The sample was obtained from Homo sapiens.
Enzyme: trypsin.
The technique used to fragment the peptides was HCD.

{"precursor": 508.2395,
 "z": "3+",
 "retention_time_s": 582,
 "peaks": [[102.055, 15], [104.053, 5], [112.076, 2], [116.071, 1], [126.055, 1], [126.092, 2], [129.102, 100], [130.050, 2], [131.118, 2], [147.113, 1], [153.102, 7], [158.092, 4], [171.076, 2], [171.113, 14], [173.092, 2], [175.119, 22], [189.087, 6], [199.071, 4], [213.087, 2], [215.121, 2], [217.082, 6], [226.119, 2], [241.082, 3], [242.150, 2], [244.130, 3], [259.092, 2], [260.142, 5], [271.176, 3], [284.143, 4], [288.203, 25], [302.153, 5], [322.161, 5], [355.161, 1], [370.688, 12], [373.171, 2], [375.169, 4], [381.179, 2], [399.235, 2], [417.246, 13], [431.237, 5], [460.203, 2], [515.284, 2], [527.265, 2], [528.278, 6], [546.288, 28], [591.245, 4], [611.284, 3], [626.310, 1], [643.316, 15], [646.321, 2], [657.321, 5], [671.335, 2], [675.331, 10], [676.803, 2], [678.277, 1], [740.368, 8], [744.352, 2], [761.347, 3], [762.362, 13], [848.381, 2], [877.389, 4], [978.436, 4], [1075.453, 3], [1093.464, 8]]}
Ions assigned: y1 175.119; y2 288.203; y3 417.246; y4 546.288; y5 675.331; y6 762.362; y7 877.389; y8 978.436; y9 1093.464; y10^2+ 611.284; y11^2+ 676.803; b1 171.113; b2 302.153; b5 646.321; b6 761.347; b6^2+ 381.179; b7 848.381; y1-NH3 158.092; y2-NH3 271.176; y3-H2O 399.235; y4-H2O 528.278; y5-H2O 657.321; y6-H2O 744.352; y6-NH3^2+ 373.171; y9-H2O 1075.453; b2-H2O 284.143; b4-H2O 527.265; internal DT-CO 189.087; internal DT-H2O 199.071; internal DT 217.082; internal EE-H2O 241.082; internal KD 244.130; internal EE 259.092; internal MK 260.142; internal MKD 375.169; internal KDTD 460.203; immonium E 102.055; immonium M 104.053
Proposed sequence: (ac)-KMKDTDSEEEIR, 0.99
PTMs: acetylation on the N-terminus
Formula: C61H103N17O26S
Mass error: -0.9 ppm
Neutral mass: 1521.697 Da
Residues the ladder does not order: none